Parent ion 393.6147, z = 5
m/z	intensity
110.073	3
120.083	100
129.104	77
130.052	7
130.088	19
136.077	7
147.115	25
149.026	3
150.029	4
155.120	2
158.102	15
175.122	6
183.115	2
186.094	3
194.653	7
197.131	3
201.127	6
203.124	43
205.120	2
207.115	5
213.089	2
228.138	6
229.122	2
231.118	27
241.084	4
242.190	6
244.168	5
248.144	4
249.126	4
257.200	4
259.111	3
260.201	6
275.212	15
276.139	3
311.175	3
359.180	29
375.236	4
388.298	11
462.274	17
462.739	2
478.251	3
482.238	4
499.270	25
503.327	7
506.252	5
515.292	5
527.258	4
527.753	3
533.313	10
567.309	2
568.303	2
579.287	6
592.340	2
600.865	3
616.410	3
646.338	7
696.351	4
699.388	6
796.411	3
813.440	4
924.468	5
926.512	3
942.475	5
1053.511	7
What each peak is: y1 at 147.115, y2 at 275.212, y3 at 388.298, y3 2+ at 194.653, y4 at 503.327, y5 at 616.410, y10 2+ at 600.865, b2 at 231.118, b3 at 359.180, b4 at 506.252, y1-H2O at 129.104, y1-NH3 at 130.088, y2-H2O at 257.200, a2 at 203.124, internal-ID-CO at 201.127, internal-VQ at 228.138, internal-ID at 229.122, internal-IK at 242.190, internal-QF-CO at 248.144, internal-QF at 276.139, immonium F at 120.083
Proposed peptide: MVQFEENGRKEIDIKK
Chance of being right: 0.99
Alternative assignments: none found
Theoretical neutral mass: 1963.0197 Da; Error: +8.9 ppm; Order taken from the database: M1-V2, N7-E11

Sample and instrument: Organism: Homo sapiens. The peptides come from proteins digested with trypsin. MS2 fragmentation method: HCD.